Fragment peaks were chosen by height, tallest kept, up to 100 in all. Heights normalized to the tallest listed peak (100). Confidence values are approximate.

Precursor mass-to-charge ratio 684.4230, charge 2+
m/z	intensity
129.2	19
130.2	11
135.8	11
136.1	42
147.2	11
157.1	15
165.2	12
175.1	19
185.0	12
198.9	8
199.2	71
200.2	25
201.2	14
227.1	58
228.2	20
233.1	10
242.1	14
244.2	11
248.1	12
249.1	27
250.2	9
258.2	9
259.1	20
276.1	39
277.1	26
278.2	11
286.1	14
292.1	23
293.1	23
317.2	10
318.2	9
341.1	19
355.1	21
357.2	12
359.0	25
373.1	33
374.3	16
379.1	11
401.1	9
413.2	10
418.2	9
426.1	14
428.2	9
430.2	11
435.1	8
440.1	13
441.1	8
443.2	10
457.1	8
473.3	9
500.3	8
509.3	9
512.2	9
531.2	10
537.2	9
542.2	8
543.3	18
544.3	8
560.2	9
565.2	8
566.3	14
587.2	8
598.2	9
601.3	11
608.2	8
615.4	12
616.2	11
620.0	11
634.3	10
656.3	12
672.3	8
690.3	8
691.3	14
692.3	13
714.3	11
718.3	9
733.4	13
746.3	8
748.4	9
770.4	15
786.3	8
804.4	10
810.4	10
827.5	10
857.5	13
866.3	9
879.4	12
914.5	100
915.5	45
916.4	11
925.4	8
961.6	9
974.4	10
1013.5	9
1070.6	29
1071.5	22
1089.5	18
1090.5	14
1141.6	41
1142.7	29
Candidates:
- LLAGVGSNIAIIAR - almost certain
Modified residues: none
Formula: C61H110N18O17
Intensity explained: 34%
Cleavages seen: 10 of 13
Source protein: 3-dehydrosphinganine reductase (Tery_3313, Q10ZA7)
Protein positions: 21-34
Species: Trichodesmium erythraeum
Residues whose order the peaks leave open: A10-I11, I12-A13
Fragment matches: {"175.1": "y1", "359.0": "y3", "543.3": "y5", "656.3": "y6", "770.4": "y7", "857.5": "y8", "914.5": "y9", "1013.5": "y10", "1070.6": "y11", "1141.6": "y12", "227.1": "b2", "355.1": "b4", "199.2": "a2", "544.3": "y5+i", "915.5": "y9+i", "1071.5": "y11+i", "1142.7": "y12+i"}

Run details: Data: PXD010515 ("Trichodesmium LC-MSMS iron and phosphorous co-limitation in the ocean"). The sample was taken from Trichodesmium erythraeum IMS101. Conditions of this sample: strain: IMS101. Digestion protease: trypsin. Acquisition was done on Orbitrap Fusion. Expect fragment mass errors of up to 0.5 m/z.